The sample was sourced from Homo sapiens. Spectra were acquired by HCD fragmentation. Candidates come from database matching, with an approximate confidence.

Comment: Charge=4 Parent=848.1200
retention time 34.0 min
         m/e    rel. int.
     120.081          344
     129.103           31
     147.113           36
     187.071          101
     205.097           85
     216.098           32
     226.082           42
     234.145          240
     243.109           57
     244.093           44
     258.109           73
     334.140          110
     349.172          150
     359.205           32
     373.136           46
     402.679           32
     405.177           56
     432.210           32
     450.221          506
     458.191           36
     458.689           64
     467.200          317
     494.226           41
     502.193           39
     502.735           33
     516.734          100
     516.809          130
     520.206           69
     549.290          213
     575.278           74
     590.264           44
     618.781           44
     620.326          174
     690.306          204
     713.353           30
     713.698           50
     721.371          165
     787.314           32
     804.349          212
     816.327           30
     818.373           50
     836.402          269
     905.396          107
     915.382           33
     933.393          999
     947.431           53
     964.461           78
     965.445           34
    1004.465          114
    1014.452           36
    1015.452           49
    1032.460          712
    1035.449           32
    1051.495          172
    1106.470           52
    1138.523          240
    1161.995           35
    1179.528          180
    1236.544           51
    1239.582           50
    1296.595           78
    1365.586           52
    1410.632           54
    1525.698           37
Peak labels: {"y1": 147.113, "y2": 234.145, "y3": 349.172, "y4": 450.221, "y5": 549.290, "y6": 620.326, "y7": 721.371, "y8": 836.402, "y9": 964.461, "y10": 1051.495, "y11": 1138.523, "y12": 1239.582, "y13": 1296.595, "y14": 1410.632, "b3": 359.205, "b5": 575.278, "b6": 690.306, "b7": 804.349, "b7²⁺": 402.679, "b8": 933.393, "b8²⁺": 467.200, "b9": 1032.460, "b9²⁺": 516.734, "b10": 1179.528, "b10²⁺": 590.264, "b11": 1236.544, "b11²⁺": 618.781, "b12": 1365.586, "y1-H2O": 129.103, "y4-H2O": 432.210, "y9-NH3": 947.431, "b8-H2O": 915.382, "b8-H2O²⁺": 458.191, "b8-NH3²⁺": 458.689, "b9-H2O": 1014.452, "a8": 905.396, "a9": 1004.465, "int. GE": 187.071, "int. FG": 205.097, "int. SQ": 216.098, "int. NE-H2O": 226.082, "int. QN": 243.109, "int. NE": 244.093, "int. GEA": 258.109, "int. FGE": 334.140, "int. GEAD": 373.136, "int. FGEA": 405.177, "imm(F)": 120.081}
Candidates:
1. RTTSEDNEVFGEADAN[+0.9840]QNNGTSSQDTAVTDSK: 30%
2. RTTSEDNEVFGEADANQNN[+0.9840]GTSSQDTAVTDSK: 25%
3. RTTSEDNEVFGEADANQN[+0.9840]NGTSSQDTAVTDSK: 25%
4. RTTSEDNEVFGEADANQ[+0.9840]NNGTSSQDTAVTDSK: 15%
The site of the modification is ambiguous.
Precursor neutral mass: 3388.451 Da